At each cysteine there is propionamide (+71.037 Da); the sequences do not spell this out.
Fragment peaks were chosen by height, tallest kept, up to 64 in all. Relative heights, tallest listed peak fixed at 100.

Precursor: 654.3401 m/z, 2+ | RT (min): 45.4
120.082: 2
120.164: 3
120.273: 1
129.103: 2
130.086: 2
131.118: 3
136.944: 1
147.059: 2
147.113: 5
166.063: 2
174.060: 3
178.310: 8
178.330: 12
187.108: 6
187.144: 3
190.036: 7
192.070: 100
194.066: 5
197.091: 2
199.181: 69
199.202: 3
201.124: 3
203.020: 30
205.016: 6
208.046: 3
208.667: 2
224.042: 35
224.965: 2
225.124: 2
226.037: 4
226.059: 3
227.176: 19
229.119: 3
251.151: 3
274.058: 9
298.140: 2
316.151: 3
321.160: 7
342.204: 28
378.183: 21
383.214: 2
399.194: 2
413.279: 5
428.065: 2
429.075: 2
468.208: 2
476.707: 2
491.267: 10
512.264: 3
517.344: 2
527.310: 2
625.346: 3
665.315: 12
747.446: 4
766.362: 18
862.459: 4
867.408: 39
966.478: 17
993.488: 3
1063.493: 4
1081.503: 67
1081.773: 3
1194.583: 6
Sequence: LIDVTTCIGCK
Chance of being right: 0.99
Competing matches: -
Modifications: only the fixed ones
Elemental formula: C55H98N14O18S2
Calculated mass: 1306.6625 Da
Matched intensity: 53%
Bonds covered: 10 of 10
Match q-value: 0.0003
Neutral mass: 1306.666 Da
Residues the ladder does not order: none
Peak annotations: 199.18 a2; 1081.50 y9; 867.41 y7; 342.20 b3; 378.18 y3; 227.18 b2; 766.36 y6; 966.48 y8; 665.32 y5; 491.27 y4; 321.16 y2; 1194.58 y10; 147.11 y1; 1063.49 y9-H2O; 316.15 DVT internal; 229.12 ID internal; 201.12 VT internal; 129.10 y1-H2O; 298.14 DVT-H2O internal; 130.09 y1-NH3

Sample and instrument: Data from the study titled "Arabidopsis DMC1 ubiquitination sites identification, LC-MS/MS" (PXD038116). Sample details: organism: Arabidopsis thaliana; material: recombinant DMC1 protein purified from Escherichia coli; treatment: in vitro ubiquitination assay. The digesting enzyme was trypsin. Measured on Orbitrap Fusion Lumos.